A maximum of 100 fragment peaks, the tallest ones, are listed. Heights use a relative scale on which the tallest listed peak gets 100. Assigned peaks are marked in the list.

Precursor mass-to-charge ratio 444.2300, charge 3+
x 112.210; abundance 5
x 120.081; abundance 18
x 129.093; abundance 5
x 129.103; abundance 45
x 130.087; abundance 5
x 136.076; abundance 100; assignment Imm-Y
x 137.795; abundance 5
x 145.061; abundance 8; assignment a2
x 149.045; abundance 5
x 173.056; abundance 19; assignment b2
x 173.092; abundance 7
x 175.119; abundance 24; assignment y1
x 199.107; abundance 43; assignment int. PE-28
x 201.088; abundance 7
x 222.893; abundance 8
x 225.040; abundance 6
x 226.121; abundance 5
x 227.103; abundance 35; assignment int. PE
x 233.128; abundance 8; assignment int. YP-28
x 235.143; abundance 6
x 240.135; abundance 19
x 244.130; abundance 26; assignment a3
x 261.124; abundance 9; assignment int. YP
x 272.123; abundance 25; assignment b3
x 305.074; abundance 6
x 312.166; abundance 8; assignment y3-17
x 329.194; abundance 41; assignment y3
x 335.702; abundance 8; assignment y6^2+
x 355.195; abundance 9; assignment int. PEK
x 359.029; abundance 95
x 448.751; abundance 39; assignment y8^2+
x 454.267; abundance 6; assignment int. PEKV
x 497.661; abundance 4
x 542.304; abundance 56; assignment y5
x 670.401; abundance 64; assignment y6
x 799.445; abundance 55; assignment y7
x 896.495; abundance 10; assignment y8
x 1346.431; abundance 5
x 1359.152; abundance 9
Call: DGVYPEKVNPGR
Reliability: very high
PTMs: none
Elemental formula: C58H91N17O19
Theoretical neutral mass: 1329.6677 Da
Cleavages seen: 8 of 11
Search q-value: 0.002
Measured neutral mass: 1329.668 Da

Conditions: The digest was prepared with trypsin. The instrument in this experiment was Q Exactive HF; ions were fragmented by HCD.